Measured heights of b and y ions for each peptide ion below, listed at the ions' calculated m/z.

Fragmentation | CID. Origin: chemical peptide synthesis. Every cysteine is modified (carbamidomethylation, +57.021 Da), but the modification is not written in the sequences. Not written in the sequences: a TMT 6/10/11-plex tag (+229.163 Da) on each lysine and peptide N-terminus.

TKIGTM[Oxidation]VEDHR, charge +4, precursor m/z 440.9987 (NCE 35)
- 156.593;29 y2++
- 175.119;44 y1
- 214.106;29 y3++
- 278.627;29 y4++
- 312.178;338 y2
- 320.812;29 y8+++
- 328.162;74 y5++
- 344.742;44 b2++
- 401.284;177 b3++
- 427.205;250 y3
- 429.794;221 b4++
- 480.318;397 b5++
- 529.625;29 b10+++
- 553.836;1000 b6++
- 556.247;368 y4
- 603.370;323 b7++
- 655.316;250 y5
- 667.891;59 b8++
- 725.405;88 b9++

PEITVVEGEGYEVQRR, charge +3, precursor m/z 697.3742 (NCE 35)
- 230.143;92 y3++
- 279.677;62 y4++
- 344.198;46 y5++
- 425.730;15 y6++
- 454.241;308 y7++
- 456.266;138 b2
- 459.279;31 y3
- 518.762;62 y8++
- 547.273;492 y9++
- 558.347;46 y4
- 569.350;123 b3
- 611.794;62 y10++
- 661.328;1000 y11++
- 670.397;492 b4
- 710.863;62 y12++
- 761.386;123 y13++
- 769.466;169 b5
- 817.928;185 y14++
- 868.534;123 b6
- 882.450;62 y15++
- 907.474;31 y7
- 958.502;369 b15++
- 997.577;154 b7
- 1036.517;15 y8
- 1054.598;15 b8
- 1093.538;46 y9
- 1183.641;108 b9
- 1240.662;31 b10
- 1532.768;15 b12

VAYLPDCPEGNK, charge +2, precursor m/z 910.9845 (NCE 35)
- 329.239;90 b1
- 376.276;50 y1
- 400.276;200 b2
- 490.319;20 y2
- 547.340;140 y3
- 563.339;530 b3
- 573.277;30 y8++
- 629.819;20 y9++
- 676.423;730 b4
- 773.476;170 b5
- 888.503;460 b6
- 933.466;470 y6
- 1048.533;110 b7
- 1145.586;1000 b8
- 1258.630;190 y9
- 1274.629;70 b9
- 1421.693;100 y10
- 1445.693;40 b11
- 1492.730;130 y11

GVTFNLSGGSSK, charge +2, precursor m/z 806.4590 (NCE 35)
- 287.192;210 b1
- 376.276;230 y1
- 386.260;390 b2
- 463.308;220 y2
- 487.308;430 b3
- 550.340;170 y3
- 607.361;330 y4
- 634.376;290 b4
- 663.367;20 y11++
- 664.383;650 y5
- 748.419;800 b5
- 751.415;1000 y6
- 861.503;640 b6
- 864.499;500 y7
- 948.535;380 b7
- 978.542;610 y8
- 1005.557;130 b8
- 1062.578;130 b9
- 1125.610;420 y9
- 1149.610;150 b10
- 1226.658;630 y10
- 1236.642;110 b11
- 1325.726;80 y11

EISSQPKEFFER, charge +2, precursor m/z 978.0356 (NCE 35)
- 304.162;10 y2
- 359.213;390 b1
- 451.230;50 y3
- 472.297;300 b2
- 542.803;20 y6++
- 559.329;180 b3
- 591.329;120 y7++
- 598.298;490 y4
- 614.869;50 b7++
- 646.361;200 b4
- 655.359;20 y8++
- 679.390;80 b8++
- 698.875;90 y9++
- 727.341;100 y5
- 742.391;230 y10++
- 752.924;140 b9++
- 774.419;540 b5
- 798.933;1000 y11++
- 871.472;30 b6
- 890.980;580 b11++
- 1084.599;40 y6
- 1181.652;870 y7
- 1228.730;90 b7
- 1309.710;150 y8
- 1357.773;410 b8
- 1396.742;200 y9
- 1483.774;530 y10
- 1504.841;60 b9
- 1596.858;330 y11
- 1651.910;40 b10
- 1780.952;450 b11